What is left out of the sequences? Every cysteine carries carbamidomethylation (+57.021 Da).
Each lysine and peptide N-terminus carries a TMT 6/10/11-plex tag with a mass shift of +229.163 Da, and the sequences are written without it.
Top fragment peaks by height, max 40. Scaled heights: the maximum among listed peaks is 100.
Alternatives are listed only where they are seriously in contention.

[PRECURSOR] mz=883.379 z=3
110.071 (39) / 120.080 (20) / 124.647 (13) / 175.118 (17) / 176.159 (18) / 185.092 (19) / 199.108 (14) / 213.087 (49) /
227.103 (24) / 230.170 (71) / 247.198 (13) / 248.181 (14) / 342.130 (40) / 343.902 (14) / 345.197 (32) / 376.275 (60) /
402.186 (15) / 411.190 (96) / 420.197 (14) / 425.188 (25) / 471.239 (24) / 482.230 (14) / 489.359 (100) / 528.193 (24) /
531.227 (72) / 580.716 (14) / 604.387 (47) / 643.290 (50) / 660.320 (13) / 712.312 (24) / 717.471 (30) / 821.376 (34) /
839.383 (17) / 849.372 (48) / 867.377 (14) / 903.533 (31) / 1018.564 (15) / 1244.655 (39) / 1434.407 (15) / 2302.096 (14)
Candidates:
* DGS[+79.9663]GDS[+79.9663]HPDFPEDADIDLK (near certain)
PTMs: phosphorylation on S3 and phosphorylation on S6 | Intensity explained: 50% | Cleavages seen: 8 of 18 | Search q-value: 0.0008 | Protein: Peptidyl-prolyl cis-trans isomerase D (PPID, Q08752)
Marked peaks:
110.071 (39) [Imm-H] / 120.080 (20) [Imm-F] / 124.647 (13) [unassigned] / 175.118 (17) [unassigned] / 176.159 (18) [unassigned] / 185.092 (19) [unassigned] / 199.108 (14) [unassigned] / 213.087 (49) [unassigned] /
227.103 (24) [unassigned] / 230.170 (71) [intact tag] / 247.198 (13) [unassigned] / 248.181 (14) [unassigned] / 342.130 (40) [internal PED] / 343.902 (14) [unassigned] / 345.197 (32) [b1] / 376.275 (60) [y1] /
402.186 (15) [unassigned] / 411.190 (96) [unassigned] / 420.197 (14) [unassigned] / 425.188 (25) [unassigned] / 471.239 (24) [b3-98] / 482.230 (14) [unassigned] / 489.359 (100) [y2] / 528.193 (24) [internal PEDAD] /
531.227 (72) [unassigned] / 580.716 (14) [unassigned] / 604.387 (47) [y3] / 643.290 (50) [b5-98] / 660.320 (13) [unassigned] / 712.312 (24) [unassigned] / 717.471 (30) [y4] / 821.376 (34) [unassigned] /
839.383 (17) [unassigned] / 849.372 (48) [unassigned] / 867.377 (14) [unassigned] / 903.533 (31) [y6] / 1018.564 (15) [y7] / 1244.655 (39) [y9] / 1434.407 (15) [unassigned] / 2302.096 (14) [unassigned]

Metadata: Sample source (organism): Homo sapiens. Experimental condition: material: biliary tract cancer cells; strain: KKU-055; time: 30 min; extract: Fe(III)-IMAC phosphopeptide enrichment. The protease used was trypsin. The experiment used Q Exactive as its mass spectrometer.